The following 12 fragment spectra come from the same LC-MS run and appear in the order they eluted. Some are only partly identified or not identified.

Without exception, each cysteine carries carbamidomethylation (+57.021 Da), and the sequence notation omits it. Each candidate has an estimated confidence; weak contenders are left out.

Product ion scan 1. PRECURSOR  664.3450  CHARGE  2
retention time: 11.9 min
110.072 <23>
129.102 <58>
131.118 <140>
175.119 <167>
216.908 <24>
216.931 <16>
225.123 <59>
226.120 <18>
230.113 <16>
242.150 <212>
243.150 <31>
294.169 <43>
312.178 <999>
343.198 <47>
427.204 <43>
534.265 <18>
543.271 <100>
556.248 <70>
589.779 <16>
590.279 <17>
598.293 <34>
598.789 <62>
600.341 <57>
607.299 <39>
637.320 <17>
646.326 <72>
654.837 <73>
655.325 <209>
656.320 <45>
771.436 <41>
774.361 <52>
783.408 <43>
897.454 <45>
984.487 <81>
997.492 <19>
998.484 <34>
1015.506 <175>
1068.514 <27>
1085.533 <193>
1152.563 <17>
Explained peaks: 175.12 y1 +R; 312.18 y2 +H; 427.20 y3 +D; 556.25 y4 +E; 783.41 y6 +KV; 897.45 y7 +N; 984.49 y8 +S; 1085.53 y9 +T; 543.27 y9 2+; 607.30 y10 2+ +Q; 242.15 b2 +LQ; 343.20 b3 +T; 771.44 b7; 1015.51 b9 +ED; 1152.56 b10 +H; 294.17 y2-H2O; 1068.51 y9-NH3; 534.27 y9-H2O 2+; 598.29 y10-H2O 2+; 598.79 y10-NH3 2+; 225.12 b2-NH3; 997.49 b9-H2O; 998.48 b9-NH3; 654.84 prec-H2O 2+; 230.11 int. QT; 110.07 Imm-H
Best candidate: LQTSNKVEDHR picked at isotope +1 - high
PTMs: none | Molecular formula: C54H91N19O20 | Calculated monoisotopic mass: 1325.6688 Da | Backbone bonds with an ion: 9 of 10 | Species: Giardia duodenalis | Measured neutral mass: 1326.675 Da (M+1 peak)

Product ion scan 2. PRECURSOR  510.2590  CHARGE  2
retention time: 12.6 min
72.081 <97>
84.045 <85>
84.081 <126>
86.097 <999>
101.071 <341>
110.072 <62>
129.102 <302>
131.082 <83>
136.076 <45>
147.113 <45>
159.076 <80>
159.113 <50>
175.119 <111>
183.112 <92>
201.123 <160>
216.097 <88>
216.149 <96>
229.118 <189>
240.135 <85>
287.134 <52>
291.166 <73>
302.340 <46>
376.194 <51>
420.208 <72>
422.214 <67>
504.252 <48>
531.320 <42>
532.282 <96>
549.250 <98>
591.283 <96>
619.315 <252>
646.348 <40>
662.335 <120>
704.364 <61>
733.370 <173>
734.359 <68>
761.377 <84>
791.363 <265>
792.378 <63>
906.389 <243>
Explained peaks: 175.12 y1 +R; 531.32 y5; 646.35 y6 +D; 761.38 y7 +D; 240.14 b2-H2O; 84.05 Imm-E-H2O; 84.08 Imm-K-NH3; 86.10 Imm-L/I
Best candidate: EKDDTAALR picked at isotope +1 - medium
Measured neutral mass: 1018.503 Da (M+1 peak)

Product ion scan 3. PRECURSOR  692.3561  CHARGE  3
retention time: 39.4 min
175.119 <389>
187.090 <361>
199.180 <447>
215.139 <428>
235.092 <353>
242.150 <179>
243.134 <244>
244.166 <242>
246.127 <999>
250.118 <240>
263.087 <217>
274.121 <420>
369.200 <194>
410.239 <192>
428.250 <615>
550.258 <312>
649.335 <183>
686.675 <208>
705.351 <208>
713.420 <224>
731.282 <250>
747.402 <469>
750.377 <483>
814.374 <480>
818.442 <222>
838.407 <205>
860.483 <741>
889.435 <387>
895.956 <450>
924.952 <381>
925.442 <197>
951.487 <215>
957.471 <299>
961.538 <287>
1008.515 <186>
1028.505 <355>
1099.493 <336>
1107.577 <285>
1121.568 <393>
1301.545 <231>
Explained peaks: 175.12 y1 +R; 747.40 y6; 860.48 y7 +I; 895.96 y16 2+; 951.49 y17-NH3 2+; 686.68 prec-NH3 3+
Best candidate: [Carbamyl]-LQSETADKDAIISDLKER - very low
Measured neutral mass: 2074.046 Da

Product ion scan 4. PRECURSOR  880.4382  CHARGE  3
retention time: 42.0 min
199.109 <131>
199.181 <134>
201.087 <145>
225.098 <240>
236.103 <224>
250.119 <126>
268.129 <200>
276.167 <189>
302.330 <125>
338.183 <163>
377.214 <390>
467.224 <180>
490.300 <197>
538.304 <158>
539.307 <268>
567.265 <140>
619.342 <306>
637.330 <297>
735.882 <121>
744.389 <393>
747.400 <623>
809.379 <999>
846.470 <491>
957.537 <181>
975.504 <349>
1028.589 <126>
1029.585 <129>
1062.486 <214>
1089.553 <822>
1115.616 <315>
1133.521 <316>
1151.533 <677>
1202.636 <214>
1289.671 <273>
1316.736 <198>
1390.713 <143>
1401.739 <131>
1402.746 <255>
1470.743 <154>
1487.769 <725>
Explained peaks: 276.17 y2 +TR; 377.21 y3 +T; 490.30 y4 +L; 619.34 y5 +E; 747.40 y6 +Q; 846.47 y7 +V; 975.50 y8 +E; 1089.55 y9 +N; 1202.64 y10 +L; 1289.67 y11 +S; 1390.71 y12 +T; 1487.77 y13 +P; 744.39 y13 2+; 225.10 b2 +SH; 338.18 b3 +L; 467.22 b4 +E; 637.33 b6 +GL; 809.38 b8 +GD; 1151.53 b12; 1470.74 y13-NH3; 735.88 y13-NH3 2+; 1062.49 b11-H2O; 1133.52 b12-H2O; 567.27 b12-H2O 2+; 199.11 int. PT
Best candidate: SHLEGLGDPSSAPTSLNEVQELTTR picked at isotope +1 - high
PTMs: none | Molecular formula: C110H180N32O43 | Calculated monoisotopic mass: 2637.2882 Da | Backbone bonds with an ion: 17 of 24 | Measured neutral mass: 2638.293 Da (M+1 peak)

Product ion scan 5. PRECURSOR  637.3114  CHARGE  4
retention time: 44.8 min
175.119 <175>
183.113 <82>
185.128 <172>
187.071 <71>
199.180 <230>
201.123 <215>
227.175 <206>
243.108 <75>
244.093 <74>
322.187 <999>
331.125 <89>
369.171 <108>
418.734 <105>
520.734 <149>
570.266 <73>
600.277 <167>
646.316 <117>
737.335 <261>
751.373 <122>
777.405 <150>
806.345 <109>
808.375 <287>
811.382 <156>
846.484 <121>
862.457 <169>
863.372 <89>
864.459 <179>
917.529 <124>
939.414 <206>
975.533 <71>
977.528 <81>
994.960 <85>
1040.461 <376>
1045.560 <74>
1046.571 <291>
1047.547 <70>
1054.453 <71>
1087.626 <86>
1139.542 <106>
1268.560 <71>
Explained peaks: 175.12 y1 +R; 322.19 y2 +F; 600.28 y4 +YD; 737.34 y5 +H; 369.17 y5 2+; 808.38 y6 +A; 939.41 y7 +M; 1040.46 y8 +T; 520.73 y8 2+; 570.27 y9 2+ +V; 1268.56 y10 +E; 994.96 y17 2+; 811.38 y21 3+; 201.12 b2 +LS; 751.37 b7; 864.46 b8 +L; 183.11 b2-H2O; 187.07 int. GE; 199.18 int. LL-CO; 227.18 int. LL; 244.09 int. EN; 331.13 int. SEN
Best candidate: LSENLHGLLNGEEVTMAHYDFR picked at isotope +1 - high
PTMs: none | Molecular formula: C111H169N31O36S | Calculated monoisotopic mass: 2544.2067 Da | Backbone bonds with an ion: 14 of 21 | Measured neutral mass: 2545.216 Da (M+1 peak)

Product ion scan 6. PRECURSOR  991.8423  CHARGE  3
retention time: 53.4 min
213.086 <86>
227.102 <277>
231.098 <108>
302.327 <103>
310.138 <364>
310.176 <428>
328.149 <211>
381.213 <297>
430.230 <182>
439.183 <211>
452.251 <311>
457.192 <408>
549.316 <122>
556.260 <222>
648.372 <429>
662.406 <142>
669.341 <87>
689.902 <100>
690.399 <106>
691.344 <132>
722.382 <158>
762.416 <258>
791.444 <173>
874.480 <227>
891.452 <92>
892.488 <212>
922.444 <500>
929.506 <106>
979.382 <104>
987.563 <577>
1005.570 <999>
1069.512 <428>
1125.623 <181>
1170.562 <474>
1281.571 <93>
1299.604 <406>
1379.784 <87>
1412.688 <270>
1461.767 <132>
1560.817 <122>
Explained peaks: 310.18 y2 +YK; 381.21 y3 +A; 452.25 y4 +A; 648.37 y6 +PV; 762.42 y7 +N; 922.44 y8 +C; 1069.51 y9 +F; 1170.56 y10 +T; 1299.60 y11 +E; 1412.69 y12 +L; 549.32 b5; 662.41 b6 +I; 791.44 b7 +E; 892.49 b8 +T; 1005.57 b9 +L; 1461.77 b13; 1560.82 b14 +V; 874.48 b8-H2O; 987.56 b9-H2O; 722.38 b13-H2O 2+; 213.09 int. ET-H2O; 227.10 int. PE; 231.10 int. ET; 310.14 int. PET-H2O; 328.15 int. PET; 457.19 int. PETE; 556.26 int. PETEV; 669.34 int. PETEVL
Best candidate: VLAHQIETLPETEVLETFCNPVAAYK picked at isotope +1 - high
PTMs: only the fixed ones | Molecular formula: C134H210N32O42S | Calculated monoisotopic mass: 2971.5001 Da | Backbone bonds with an ion: 16 of 25 | Measured neutral mass: 2972.505 Da (M+1 peak)

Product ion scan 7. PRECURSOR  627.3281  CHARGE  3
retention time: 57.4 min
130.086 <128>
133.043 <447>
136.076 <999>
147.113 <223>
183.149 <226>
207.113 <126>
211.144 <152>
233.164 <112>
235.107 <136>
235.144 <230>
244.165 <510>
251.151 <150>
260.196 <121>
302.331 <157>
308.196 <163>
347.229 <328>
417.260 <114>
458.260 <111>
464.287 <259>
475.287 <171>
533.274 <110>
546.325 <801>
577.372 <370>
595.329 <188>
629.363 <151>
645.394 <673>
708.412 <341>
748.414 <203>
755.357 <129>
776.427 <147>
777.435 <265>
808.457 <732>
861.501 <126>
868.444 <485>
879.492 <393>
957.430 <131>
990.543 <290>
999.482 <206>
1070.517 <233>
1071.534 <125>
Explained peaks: 147.11 y1 +K; 260.20 y2 +L; 347.23 y3 +S; 475.29 y4 +Q; 546.33 y5 +A; 645.39 y6 +V; 808.46 y7 +Y; 879.49 y8 +A; 211.14 b2 +IP; 308.20 b3 +P; 577.37 b6 +IGV; 708.41 b7 +M; 868.44 b8 +C; 999.48 b9 +M; 1070.52 b10 +A; 130.09 y1-NH3; 458.26 y4-NH3; 183.15 a2; 207.11 int. AY-CO; 235.11 int. AY; 464.29 int. PPIGV; 595.33 int. PPIGVM; 133.04 Imm-C(cam); 136.08 Imm-Y
Best candidate: IPPIGVMCMAYVAQSLK picked at isotope +2 - high
PTMs: only the fixed ones | Molecular formula: C84H140N20O22S3 | Calculated monoisotopic mass: 1876.9613 Da | Backbone bonds with an ion: 13 of 16 | Species: Giardia duodenalis | Measured neutral mass: 1878.962 Da (M+2 peak)

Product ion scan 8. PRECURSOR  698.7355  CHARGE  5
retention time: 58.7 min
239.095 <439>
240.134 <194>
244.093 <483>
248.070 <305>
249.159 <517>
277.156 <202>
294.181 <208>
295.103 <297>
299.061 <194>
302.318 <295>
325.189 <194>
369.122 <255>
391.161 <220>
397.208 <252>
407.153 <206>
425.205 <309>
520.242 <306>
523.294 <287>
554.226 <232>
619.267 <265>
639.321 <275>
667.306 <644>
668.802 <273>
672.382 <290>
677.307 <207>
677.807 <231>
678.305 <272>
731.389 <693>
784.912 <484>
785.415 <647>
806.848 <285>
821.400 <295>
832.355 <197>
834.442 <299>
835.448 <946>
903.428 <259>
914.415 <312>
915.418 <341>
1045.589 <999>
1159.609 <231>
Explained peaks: 294.18 y2 +FK; 672.38 y6; 835.45 y7 +Y; 1045.59 y9 +PI; 523.29 y9 2+; 1159.61 y10 +N; 903.43 y23 3+; 277.16 b2 +IY; 520.24 b4 +DQ; 667.31 b5 +F; 249.16 a2; 325.19 int. NPI; 391.16 int. DQF; 554.23 int. YDQF
Best candidate: IYDQFLSCMNDALHAYEEKNPIYAGHLFK picked at isotope +2 - fairly high
PTMs: only the fixed ones | Molecular formula: C159H231N39O46S2 | Calculated monoisotopic mass: 3486.6377 Da | Backbone bonds with an ion: 9 of 28 | Measured neutral mass: 3488.641 Da (M+2 peak)

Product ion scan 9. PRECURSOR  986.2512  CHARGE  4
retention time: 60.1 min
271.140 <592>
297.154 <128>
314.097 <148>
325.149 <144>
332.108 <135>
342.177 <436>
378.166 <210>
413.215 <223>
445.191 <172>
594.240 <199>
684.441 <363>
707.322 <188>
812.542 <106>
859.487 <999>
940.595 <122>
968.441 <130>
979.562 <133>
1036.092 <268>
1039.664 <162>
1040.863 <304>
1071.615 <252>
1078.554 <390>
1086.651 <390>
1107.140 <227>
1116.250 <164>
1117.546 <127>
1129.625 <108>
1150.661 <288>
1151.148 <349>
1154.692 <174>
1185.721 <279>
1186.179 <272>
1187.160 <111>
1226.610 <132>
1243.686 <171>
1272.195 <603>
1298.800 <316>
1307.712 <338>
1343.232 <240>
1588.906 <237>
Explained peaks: 859.49 y9; 1086.65 y11 +VK; 1185.72 y12 +V; 1298.80 y13 +L; 1040.86 y29 3+; 1078.55 y30 3+ +I; 1116.25 y31 3+ +I; 1226.61 y34 3+ +DSE; 378.17 b3 +VYD; 594.24 b5 +SE; 707.32 b6 +I; 314.10 int. DSE-H2O; 332.11 int. DSE; 445.19 int. DSEI
Best candidate: VYDSEIICSGCGWRPFVGMVDNVLVVKPGSLTGSIK picked at isotope +2 - low / VYDSEIICSGCGWRPFVGMVDN[Deamidated]VLVVKPGSLTGSIK picked at isotope +1 - low
The 1 Da shift has two readings: isotope or deamidation.
Species: Giardia duodenalis | Measured neutral mass: 3940.976 Da (M+2 peak)

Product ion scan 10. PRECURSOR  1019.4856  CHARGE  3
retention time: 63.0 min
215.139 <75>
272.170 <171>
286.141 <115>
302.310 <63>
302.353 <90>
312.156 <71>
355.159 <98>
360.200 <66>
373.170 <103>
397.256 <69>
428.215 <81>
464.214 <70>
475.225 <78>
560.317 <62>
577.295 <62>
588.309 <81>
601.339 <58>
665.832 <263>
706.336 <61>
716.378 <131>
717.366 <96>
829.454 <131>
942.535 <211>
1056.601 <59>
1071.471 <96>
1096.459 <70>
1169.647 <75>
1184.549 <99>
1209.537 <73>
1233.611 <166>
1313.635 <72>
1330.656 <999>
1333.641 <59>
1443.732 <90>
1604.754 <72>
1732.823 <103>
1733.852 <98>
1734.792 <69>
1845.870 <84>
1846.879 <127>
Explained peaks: 397.26 y3 +HLK; 560.32 y4 +Y; 1233.61 y9; 1330.66 y10 +P; 665.83 y10 2+; 1443.73 y11 +L; 1732.82 y13 +EC; 1845.87 y14 +I; 286.14 b3 +AVD; 373.17 b4 +S; 1096.46 b11; 1209.54 b12 +I; 1313.64 y10-NH3; 355.16 b4-H2O; 1846.88 y14 iso1
Best candidate: AVDSMETGYAAIIECLPPENWFYHLK picked at isotope +2 - fairly high
PTMs: only the fixed ones | Molecular formula: C140H204N32O41S2 | Calculated monoisotopic mass: 3053.4303 Da | Backbone bonds with an ion: 10 of 25 | Measured neutral mass: 3055.435 Da (M+2 peak)

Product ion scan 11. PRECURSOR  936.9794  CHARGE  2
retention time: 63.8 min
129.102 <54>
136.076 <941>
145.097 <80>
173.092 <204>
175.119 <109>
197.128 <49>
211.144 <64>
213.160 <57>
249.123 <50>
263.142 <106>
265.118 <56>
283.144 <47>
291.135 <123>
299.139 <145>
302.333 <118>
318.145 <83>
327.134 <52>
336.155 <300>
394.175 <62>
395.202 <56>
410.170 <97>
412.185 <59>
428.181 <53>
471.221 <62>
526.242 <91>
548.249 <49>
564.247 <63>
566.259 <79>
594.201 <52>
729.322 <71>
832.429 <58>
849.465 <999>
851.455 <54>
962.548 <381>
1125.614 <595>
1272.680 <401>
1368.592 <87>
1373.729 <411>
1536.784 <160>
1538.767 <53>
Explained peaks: 175.12 y1 +R; 395.20 y3 +GY; 526.24 y4 +M; 849.47 y7 +PLI; 962.55 y8 +L; 1125.61 y9 +Y; 1272.68 y10 +F; 1373.73 y11 +T; 1536.78 y12 +Y; 173.09 b2 +TA; 336.16 b3 +Y; 832.43 y7-NH3; 318.15 b3-H2O; 729.32 b6-H2O; 145.10 a2; 211.14 int. LP; 249.12 int. TF; 265.12 int. YT; 299.14 int. YY-CO; 327.13 int. YY; 394.18 int. YTF-H2O; 410.17 int. YYT-H2O; 412.19 int. YTF; 428.18 int. YYT; 136.08 Imm-Y
Best candidate: TAYYTFYLPLIMGYR picked at isotope +1 - high
PTMs: none | Molecular formula: C92H130N18O22S | Calculated monoisotopic mass: 1870.9328 Da | Backbone bonds with an ion: 10 of 14 | Measured neutral mass: 1871.944 Da (M+1 peak)

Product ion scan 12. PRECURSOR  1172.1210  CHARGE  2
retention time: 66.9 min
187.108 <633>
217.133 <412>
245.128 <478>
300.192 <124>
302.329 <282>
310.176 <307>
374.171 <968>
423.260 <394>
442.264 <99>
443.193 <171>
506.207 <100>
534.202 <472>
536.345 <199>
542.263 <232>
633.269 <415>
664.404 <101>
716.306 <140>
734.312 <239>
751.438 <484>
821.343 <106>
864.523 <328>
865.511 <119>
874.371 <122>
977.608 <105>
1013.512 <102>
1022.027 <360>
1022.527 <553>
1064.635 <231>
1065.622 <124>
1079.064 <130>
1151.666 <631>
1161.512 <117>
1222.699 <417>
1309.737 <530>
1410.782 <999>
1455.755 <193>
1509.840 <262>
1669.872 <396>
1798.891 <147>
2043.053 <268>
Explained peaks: 310.18 y2 +YK; 423.26 y3 +L; 536.35 y4 +I; 664.40 y5 +Q; 751.44 y6 +S; 864.52 y7 +L; 977.61 y8 +I; 1064.64 y9 +S; 1151.67 y10 +S; 1222.70 y11 +A; 1309.74 y12 +S; 1410.78 y13 +T; 1509.84 y14 +V; 1669.87 y15 +C; 2043.05 y18 +PFE; 1022.03 y18 2+; 187.11 b2 +SV; 300.19 b3 +I; 1013.51 y18-NH3 2+; 217.13 int. PF-CO; 245.13 int. PF; 374.17 int. PFE; 442.26 int. ILSQ; 534.20 int. PFEC; 633.27 int. PFECV; 1022.53 y18 2+ iso1
Best candidate: SVIPFECVTSASSILSQILYK picked at isotope +1 - high
PTMs: only the fixed ones | Molecular formula: C106H172N24O33S | Calculated monoisotopic mass: 2341.2239 Da | Backbone bonds with an ion: 16 of 20 | Species: Giardia duodenalis | Measured neutral mass: 2342.227 Da (M+1 peak)

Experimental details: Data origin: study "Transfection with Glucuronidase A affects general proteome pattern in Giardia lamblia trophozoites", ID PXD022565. The sample is from Giardia duodenalis assemblage B. Experimental condition: strain: WBC6; material: trophozoites; genotype: wild type (untransfected); medium: modified TYI-S-33. Peptides were generated by digestion with trypsin. Data were collected with HCD fragmentation on Q Exactive HF.